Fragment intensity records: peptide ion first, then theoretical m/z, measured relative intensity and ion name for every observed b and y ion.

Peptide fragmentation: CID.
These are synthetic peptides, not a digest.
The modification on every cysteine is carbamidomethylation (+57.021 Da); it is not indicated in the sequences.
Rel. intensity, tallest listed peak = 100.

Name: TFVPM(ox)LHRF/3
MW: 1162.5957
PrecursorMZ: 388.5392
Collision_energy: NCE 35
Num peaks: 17
166.0863 100 y1
230.1268 1 y3^2
249.1234 25 b2
322.1874 4 y2
348.1918 7 b3
360.1865 14 y5^2
408.7129 41 y6^2
445.2445 1 b4
458.2471 79 y7^2
459.2463 42 y3
531.7813 11 y8^2
572.3303 1 y4
592.2800 3 b5
705.3640 6 b6
719.3657 1 y5
816.4185 1 y6
842.4229 1 b7

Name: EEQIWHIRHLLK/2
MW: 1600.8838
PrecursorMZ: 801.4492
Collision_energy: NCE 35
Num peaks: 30
259.0925 1 b2
260.1969 3 y2
373.2809 3 y3
387.1510 6 b3
390.2661 1 y6^2
412.1903 1 b6^2
458.7956 1 y7^2
500.2351 5 b4
510.3398 7 y4
546.7829 2 b8^2
551.8353 7 y8^2
608.3773 7 y9^2
615.3123 21 b9^2
666.4410 28 y5
671.8544 64 b10^2
672.4066 64 y10^2
686.3144 5 b5
728.3964 100 b11^2
779.5250 20 y6
823.3734 10 b6
916.5839 27 y7
936.4574 18 b7
1092.5585 14 b8
1102.6632 26 y8
1215.7473 4 y9
1229.6174 5 b9
1342.7015 8 b10
1343.8059 6 y10
1455.7855 1 b11
1472.8485 1 y11

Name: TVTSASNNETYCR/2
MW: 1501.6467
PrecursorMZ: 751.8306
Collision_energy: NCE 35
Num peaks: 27
302.1711 4 b3
335.1496 20 y2
389.2031 2 b4
421.6767 1 y6^2
460.2402 4 b5
478.6982 1 y7^2
498.2129 24 y3
522.2142 4 y8^2
547.2722 4 b6
557.7327 5 y9^2
599.2606 25 y4
601.2488 7 y10^2
651.7726 100 y11^2
661.3151 4 b7
701.3068 3 y12^2
728.3032 13 y5
775.3581 8 b8
842.3461 16 y6
904.4007 13 b9
956.3890 20 y7
1005.4484 6 b10
1043.4211 62 y8
1114.4583 14 y9
1168.5117 6 b11
1201.4902 15 y10
1302.5380 13 y11
1328.5424 5 b12

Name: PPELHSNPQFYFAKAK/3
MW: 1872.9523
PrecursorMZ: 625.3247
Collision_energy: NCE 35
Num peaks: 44
195.1128 1 b2
209.1446 1 y4^2
218.1499 7 y2
282.6788 1 y5^2
287.6528 4 b5^2
324.1554 3 b3
331.1689 5 b6^2
346.2449 4 y3
364.2105 2 y6^2
388.1903 24 b7^2
417.2820 9 y4
436.7167 15 b8^2
437.2395 16 b4
437.7447 16 y7^2
500.7460 64 b9^2
501.7740 51 y8^2
550.3004 100 y9^2
564.3504 36 y5
574.2802 81 b10^2
574.2984 81 b5
607.3218 32 y10^2
650.8379 17 y11^2
655.8118 25 b11^2
661.3304 10 b6
719.3673 14 y12^2
727.4138 59 y6
729.3461 22 b12^2
764.8646 10 b13^2
775.3734 84 b7
828.9121 5 b14^2
840.4307 13 y14^2
864.4307 33 b15^2
872.4261 3 b8
874.4822 82 y7
888.9570 64 y15^2
1000.4847 8 b9
1002.5407 6 y8
1099.5935 19 y9
1147.5531 3 b10
1213.6365 1 y10
1300.6685 1 y11
1310.6165 1 b11
1457.6848 1 b12
1528.7219 1 b13

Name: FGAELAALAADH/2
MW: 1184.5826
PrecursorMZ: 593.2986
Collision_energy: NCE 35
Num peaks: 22
205.0972 8 b2
271.1037 11 y2
276.1343 9 b3
299.1532 1 y6^2
342.1408 30 y3
391.2138 1 y8^2
405.1768 19 b4
413.1779 56 y4
491.2536 5 y10^2
518.2609 33 b5
526.2620 45 y5
597.2991 6 y6
660.3351 25 b7
668.3362 100 y7
773.4192 39 b8
781.4203 48 y8
844.4564 25 b9
910.4629 18 y9
915.4935 5 b10
981.5000 9 y10
1030.5204 3 b11
1038.5215 5 y11